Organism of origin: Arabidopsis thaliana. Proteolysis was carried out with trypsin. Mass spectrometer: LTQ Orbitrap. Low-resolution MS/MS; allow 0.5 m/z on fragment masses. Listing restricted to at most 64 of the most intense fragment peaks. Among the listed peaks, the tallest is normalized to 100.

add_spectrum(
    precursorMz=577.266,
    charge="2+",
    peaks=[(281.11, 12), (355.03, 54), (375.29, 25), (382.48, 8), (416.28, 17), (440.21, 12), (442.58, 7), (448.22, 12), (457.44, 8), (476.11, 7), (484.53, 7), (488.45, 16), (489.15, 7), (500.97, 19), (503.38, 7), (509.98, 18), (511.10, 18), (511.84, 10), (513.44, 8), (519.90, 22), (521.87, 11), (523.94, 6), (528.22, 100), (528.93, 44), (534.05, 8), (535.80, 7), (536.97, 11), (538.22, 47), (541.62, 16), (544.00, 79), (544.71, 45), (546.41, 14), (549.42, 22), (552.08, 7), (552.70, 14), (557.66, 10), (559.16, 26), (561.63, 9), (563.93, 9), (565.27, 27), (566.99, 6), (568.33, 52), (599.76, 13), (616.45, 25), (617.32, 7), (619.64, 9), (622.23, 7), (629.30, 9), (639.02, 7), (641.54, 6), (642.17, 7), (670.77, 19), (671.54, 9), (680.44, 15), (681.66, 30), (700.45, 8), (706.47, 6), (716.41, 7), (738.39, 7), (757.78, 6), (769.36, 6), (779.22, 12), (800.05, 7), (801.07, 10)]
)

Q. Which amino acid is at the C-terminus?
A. K = lysine.

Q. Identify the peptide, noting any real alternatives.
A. AAES(+79.97)VQIGGGGK - very strong, 99%

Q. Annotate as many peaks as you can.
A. 528.22 = precursor-H3PO4²⁺, 568.33 = precursor-H2O²⁺, 538.22 = b5, 616.45 = y7, 375.29 = y5, 488.45 = y6, 779.22 = b7, 440.21 = b5-H3PO4, 617.32 = y7 isotope, 738.39 = b8-H3PO4

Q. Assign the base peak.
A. That's precursor-H3PO4²⁺ at m/z 528.22, in other words the whole peptide after loss of phosphoric acid.

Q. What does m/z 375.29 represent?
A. The m/z 375.29 peak is y5, meaning the last 5 residues (GGGGK), charge 1+.

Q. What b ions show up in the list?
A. b5 and b7.